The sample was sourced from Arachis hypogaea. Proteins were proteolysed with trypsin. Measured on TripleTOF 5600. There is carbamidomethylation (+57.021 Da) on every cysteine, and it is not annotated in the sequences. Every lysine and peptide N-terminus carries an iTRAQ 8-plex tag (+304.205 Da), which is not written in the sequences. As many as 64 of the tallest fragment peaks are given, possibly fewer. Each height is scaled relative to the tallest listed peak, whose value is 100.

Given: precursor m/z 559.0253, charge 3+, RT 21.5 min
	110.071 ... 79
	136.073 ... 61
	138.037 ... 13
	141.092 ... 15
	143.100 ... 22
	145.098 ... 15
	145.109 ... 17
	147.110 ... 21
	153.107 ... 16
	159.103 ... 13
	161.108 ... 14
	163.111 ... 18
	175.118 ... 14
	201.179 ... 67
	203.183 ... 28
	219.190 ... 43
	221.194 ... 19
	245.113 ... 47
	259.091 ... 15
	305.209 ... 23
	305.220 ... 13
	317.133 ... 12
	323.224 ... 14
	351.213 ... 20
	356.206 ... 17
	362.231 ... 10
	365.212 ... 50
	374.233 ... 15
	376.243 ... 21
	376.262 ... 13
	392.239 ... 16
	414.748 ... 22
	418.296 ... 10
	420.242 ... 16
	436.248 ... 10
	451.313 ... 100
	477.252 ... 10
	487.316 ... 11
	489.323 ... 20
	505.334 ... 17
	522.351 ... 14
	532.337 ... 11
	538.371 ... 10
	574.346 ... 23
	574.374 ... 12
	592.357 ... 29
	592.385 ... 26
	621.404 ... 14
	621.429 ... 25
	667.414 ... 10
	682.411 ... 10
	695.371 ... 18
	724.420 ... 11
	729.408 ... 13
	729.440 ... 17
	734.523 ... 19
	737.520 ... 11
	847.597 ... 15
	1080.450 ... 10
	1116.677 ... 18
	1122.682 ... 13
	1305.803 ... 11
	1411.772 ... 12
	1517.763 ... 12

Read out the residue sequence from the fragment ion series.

The precursor's neutral mass is 1674.054 Da, given m/z 559.0253 and charge 3+.

y ladder (C-terminus first), start = water + proton (19.018):
y1 451.313: +432.295 = K(+304.21)
y3 621.429: +170.116 = a gap, perhaps A + V, or G + L/I
y5 847.597: +226.168 = perhaps L/I + L/I
From the final y ion to the whole peptide (MH+): 827.46 = an open gap

b series (read from the N-terminus; start 1.007, a proton):
b1 392.239: +391.232 = S with the terminal +304.21
b2 505.334: +113.095 = L/I
b3 592.357: +87.023 = S
b4 729.408: +137.051 = H

Given the precursor mass, the b ion at 729.408 and the y ion at 847.597 break bonds that are 99.06 apart: V

Reading, N- to C-terminus: SLSHV[gap 226.168][gap 170.116]K (unresolved stretches are given as masses). Read L as L or I.

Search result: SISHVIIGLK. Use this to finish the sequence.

226.168 Da is II, whose residues add up to 226.168.
170.116 Da is GL, whose residues add up to 170.106.
Total: 1674.065 Da calculated, 1674.054 Da from the precursor.

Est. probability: 0.99
Peak labels: 110.071 Imm-H, 305.209 intact tag, 356.206 b4-H2O++, 365.212 b4++, 392.239 b1, 414.748 b5++, 451.313 y1, 487.316 b2-H2O, 505.334 b2, 574.346 b3-H2O, 592.357 b3, 621.429 y3, 729.408 b4, 847.597 y5